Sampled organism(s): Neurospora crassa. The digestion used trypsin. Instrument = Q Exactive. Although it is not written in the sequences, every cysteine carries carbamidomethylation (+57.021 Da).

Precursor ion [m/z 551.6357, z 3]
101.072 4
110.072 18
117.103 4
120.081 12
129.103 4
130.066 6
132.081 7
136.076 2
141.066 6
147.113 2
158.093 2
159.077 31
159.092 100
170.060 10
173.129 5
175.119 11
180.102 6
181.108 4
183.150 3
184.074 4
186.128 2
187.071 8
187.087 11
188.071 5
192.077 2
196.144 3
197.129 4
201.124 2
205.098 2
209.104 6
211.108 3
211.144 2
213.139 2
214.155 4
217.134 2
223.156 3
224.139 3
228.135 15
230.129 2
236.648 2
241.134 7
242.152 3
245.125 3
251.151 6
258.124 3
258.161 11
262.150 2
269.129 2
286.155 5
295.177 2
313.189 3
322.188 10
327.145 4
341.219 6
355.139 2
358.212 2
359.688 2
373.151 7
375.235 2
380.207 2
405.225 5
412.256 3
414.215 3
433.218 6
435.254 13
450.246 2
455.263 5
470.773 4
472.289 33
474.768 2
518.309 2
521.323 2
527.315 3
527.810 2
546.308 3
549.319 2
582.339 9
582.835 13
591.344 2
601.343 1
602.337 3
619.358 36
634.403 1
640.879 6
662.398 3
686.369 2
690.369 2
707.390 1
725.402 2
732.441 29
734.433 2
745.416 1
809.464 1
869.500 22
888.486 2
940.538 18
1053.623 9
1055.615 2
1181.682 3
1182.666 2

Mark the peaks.
Q immonium 101.072
H immonium 110.072
F immonium 120.081
y1-NH3 158.093
a2 159.077
W immonium 159.092
LS-CO internal 173.129
y1 175.119
AH-CO internal 181.108
PL-CO internal 183.150
b2 187.071
LS internal 201.124
AH internal 209.104
PL internal 211.144
QL-CO internal 214.155
HL-CO internal 223.156
y4-NH3++ 228.135
AW-CO internal 230.129
y4++ 236.648
QL internal 242.152
y2-NH3 245.125
HL internal 251.151
AW internal 258.124
WV-CO internal 258.161
y2 262.150
WV internal 286.155
QLA internal 313.189
LAH internal 322.188
VQL internal 341.219
b3-H2O 355.139
y3-NH3 358.212
b3 373.151
y3 375.235
VQLA internal 412.256
WVQ internal 414.215
y7++ 435.254
QLAH internal 450.246
y4-NH3 455.263
y8++ 470.773
y4 472.289
y9-H2O++ 518.309
y9++ 527.315
y10-H2O++ 582.339
y10-NH3++ 582.835
y10++ 591.344
y5-H2O 601.343
y5-NH3 602.337
y5 619.358
y11++ 640.879
y12-NH3++ 725.402
y6 732.441
y7 869.500
y8 940.538
y9 1053.623
y10 1181.682

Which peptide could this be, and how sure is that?
DAWVQLAHLFPLSR, 0.99

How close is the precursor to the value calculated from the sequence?
Calculated m/z: 551.6351; error: +1.1 ppm.

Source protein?
mRNA processing protein (NCU00395, Q7RYR5), residues 338 to 351.

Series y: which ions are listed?
y1, y2, y3, y4, y5, y6, y7, y8, y9, y10 and y11.

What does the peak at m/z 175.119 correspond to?
For m/z 175.119, the assignment is y1: the last residue (R), charge 1+.